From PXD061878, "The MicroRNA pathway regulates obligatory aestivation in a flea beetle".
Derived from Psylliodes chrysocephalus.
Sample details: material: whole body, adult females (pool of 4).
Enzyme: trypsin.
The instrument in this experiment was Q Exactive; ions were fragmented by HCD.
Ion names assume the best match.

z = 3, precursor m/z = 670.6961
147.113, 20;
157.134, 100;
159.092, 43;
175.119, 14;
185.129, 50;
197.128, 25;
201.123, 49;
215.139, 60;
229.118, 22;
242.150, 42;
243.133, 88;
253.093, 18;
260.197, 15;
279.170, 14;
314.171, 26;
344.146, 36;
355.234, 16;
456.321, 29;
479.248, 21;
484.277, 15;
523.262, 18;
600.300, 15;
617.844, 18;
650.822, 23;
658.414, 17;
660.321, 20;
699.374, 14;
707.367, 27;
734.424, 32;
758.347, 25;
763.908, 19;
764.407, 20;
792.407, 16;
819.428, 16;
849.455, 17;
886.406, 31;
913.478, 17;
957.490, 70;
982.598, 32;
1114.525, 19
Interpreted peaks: 175.119: y1, 523.262: y4, 660.321: y5, 957.490: y8, 479.248: y8^2, 600.300: y10^2, 650.822: y11^2, 707.367: y12^2, 763.908: y13^2, 243.133: b2, 484.277: b4, 819.428: y14-NH3^2, 215.139: a2, 355.234: internal IQL, 764.407: y13^2 M+1
Match: IEIQLLTNQPSLHFSNR
Reliability: confident
Not ruled out: none close
Modifications: none; Elemental formula: C89H144N26O27; Theoretical neutral mass: 2009.0694 Da; Precursor error: -1.5 ppm; Intensity explained: 38%; Bond coverage: 9 of 16; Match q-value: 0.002; Source protein: RNA helicase (PSYICH_LOCUS8010, A0A9P0CRX5); Position in protein: 481-497; Protein's organism: Psylliodes chrysocephalus; Precursor neutral mass: 2009.066 Da; Order taken from the database: I1-E2, I3-Q4, N8-Q9, P10-L12, F14-N16